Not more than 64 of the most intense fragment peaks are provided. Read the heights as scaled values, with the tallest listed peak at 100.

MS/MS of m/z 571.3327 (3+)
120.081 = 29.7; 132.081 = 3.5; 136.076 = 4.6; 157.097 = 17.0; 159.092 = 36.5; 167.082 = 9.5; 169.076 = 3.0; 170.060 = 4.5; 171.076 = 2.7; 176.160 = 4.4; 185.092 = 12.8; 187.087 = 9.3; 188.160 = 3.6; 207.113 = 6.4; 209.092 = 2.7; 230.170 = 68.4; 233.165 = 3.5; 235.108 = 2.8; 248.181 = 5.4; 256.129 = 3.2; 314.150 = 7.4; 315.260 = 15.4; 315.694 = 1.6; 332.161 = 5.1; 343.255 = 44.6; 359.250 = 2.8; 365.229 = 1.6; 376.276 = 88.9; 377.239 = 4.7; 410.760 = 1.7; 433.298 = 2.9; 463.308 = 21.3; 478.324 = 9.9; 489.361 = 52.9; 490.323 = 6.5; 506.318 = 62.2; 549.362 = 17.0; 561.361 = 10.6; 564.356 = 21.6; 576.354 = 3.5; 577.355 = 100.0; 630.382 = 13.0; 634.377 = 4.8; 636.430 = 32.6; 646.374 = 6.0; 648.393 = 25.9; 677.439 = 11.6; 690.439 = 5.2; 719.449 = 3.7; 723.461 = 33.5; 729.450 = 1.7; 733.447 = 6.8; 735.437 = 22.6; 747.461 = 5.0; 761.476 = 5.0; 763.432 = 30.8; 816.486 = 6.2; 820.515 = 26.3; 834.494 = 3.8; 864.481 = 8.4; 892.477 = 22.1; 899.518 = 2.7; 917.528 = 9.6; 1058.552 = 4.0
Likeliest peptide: [+229.1629]-LYAWEPSFLK[+229.1629] [99%]
Modified residues: a TMT 6/10/11-plex tag on the N-terminus and a TMT 6/10/11-plex tag on K10; Calculated mass: 1710.9751 Da; Mass error: +0.7 ppm; Matched intensity: 77%; Bonds covered: 9 of 9; Protein match: ATP-binding cassette sub-family C member 3 (ABCC3, O15438); Position in protein: 503-512; Protein's organism: Homo sapiens; Precursor neutral mass: 1710.976 Da; Stretches of unproven order: none
Assignments:
y1	376.276
y2	489.361
y3	636.430
y4	723.461
y5	820.515
y5++	410.760
b1	343.255
b2	506.318
b3	577.355
b4	763.432
b5	892.477
y1-NH3	359.250
b7-H2O	1058.552
a1	315.260
a2	478.324
a3	549.362
a4	735.437
a5	864.481
internal PS-CO	157.097
internal PS-H2O	167.082
internal PS	185.092
internal YA-CO	207.113
internal YA	235.108
internal PSF-H2O	314.150
internal PSF	332.161
imm F	120.081
imm Y	136.076
imm W	159.092
intact tag	230.170

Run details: The sample was obtained from Homo sapiens. Cleaved with trypsin. The fragmentation method was HCD, and the measurements were made on Q Exactive.